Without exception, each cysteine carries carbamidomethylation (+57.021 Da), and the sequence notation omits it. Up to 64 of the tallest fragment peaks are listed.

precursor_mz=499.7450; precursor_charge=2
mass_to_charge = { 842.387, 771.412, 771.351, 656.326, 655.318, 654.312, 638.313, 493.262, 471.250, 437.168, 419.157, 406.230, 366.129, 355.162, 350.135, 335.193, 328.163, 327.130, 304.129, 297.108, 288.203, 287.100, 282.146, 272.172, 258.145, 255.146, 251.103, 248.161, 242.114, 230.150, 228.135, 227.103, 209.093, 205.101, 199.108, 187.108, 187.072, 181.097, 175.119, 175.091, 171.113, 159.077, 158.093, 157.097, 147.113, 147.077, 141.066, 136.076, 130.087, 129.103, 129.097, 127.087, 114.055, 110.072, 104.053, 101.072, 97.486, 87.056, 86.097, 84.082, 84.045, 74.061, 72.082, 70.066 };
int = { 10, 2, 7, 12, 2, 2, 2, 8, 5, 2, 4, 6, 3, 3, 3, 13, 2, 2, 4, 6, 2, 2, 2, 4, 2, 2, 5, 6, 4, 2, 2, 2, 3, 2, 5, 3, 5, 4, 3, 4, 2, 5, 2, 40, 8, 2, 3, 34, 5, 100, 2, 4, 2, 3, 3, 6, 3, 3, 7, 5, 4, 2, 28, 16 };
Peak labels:
72.082	imm V
74.061	imm T
84.082	imm K-NH3
129.103	a(2)
130.087	y(1)-NH3
136.076	imm Y
141.066	int. SA-H2O
147.113	y(1)
157.097	b(2)
159.077	int. SA
171.113	int. VA
187.072	int. AD
228.135	b(3)
230.150	y(2)-H2O
248.161	y(2)
251.103	int. YS
335.193	y(3)
350.135	int. ADY
366.129	int. DYS
406.230	y(4)
437.168	int. ADYS
493.262	y(5)
638.313	y(6)-H2O
656.326	y(6)
771.351	y(7)
842.387	y(8)
Best candidate: GVADYSASTK
P(correct): 99%
Other candidates: nothing close
Modified residues: none; Residues whose order the peaks leave open: G1-V2

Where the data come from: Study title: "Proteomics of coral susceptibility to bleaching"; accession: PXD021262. Peptides were produced with trypsin as the protease. Fragmentation by HCD; spectra measured on Q Exactive.